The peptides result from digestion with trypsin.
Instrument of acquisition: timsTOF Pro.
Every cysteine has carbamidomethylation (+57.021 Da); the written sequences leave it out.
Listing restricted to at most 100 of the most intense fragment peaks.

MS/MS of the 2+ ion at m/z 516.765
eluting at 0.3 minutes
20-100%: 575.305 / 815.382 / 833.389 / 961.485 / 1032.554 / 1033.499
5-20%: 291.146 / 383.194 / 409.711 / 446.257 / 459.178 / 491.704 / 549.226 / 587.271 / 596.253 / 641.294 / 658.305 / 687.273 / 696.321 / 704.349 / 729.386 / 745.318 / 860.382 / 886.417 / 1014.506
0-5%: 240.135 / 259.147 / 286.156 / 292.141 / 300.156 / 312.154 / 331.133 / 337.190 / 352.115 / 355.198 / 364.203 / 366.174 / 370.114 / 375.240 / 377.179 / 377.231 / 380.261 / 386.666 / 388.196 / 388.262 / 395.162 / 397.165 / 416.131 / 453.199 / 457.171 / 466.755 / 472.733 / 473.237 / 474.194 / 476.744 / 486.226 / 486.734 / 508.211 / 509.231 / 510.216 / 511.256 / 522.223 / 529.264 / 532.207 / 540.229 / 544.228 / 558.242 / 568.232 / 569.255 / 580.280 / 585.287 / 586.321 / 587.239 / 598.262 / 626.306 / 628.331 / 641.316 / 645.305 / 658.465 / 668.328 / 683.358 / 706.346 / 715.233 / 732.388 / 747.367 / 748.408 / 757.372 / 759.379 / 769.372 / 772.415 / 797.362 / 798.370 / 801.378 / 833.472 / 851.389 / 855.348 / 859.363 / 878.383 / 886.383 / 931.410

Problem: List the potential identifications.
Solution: AKEEEAVEK (99%)

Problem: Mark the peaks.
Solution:
300.156,int. EAV
312.154,b3-NH3
446.257,y4
472.733,y8-NH3++
473.237,y8-NH3++ isotope
569.255,b5-H2O
575.305,y5
587.271,b5
658.305,b6
704.349,y6
757.372,b7
815.382,y7-H2O
833.389,y7
886.417,b8
961.485,y8

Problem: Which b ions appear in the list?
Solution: b5, b6, b7 and b8.

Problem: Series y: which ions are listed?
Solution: y4, y5, y6, y7 and y8.

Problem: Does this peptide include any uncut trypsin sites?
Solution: Yes: after K2 (1 in all).

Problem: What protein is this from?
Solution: Splicing factor 3A subunit 1 (EDS130_LOCUS13402, A0A814A862, Adineta ricciae), residues 260 to 268 (not unique: other genes encoding it, 6).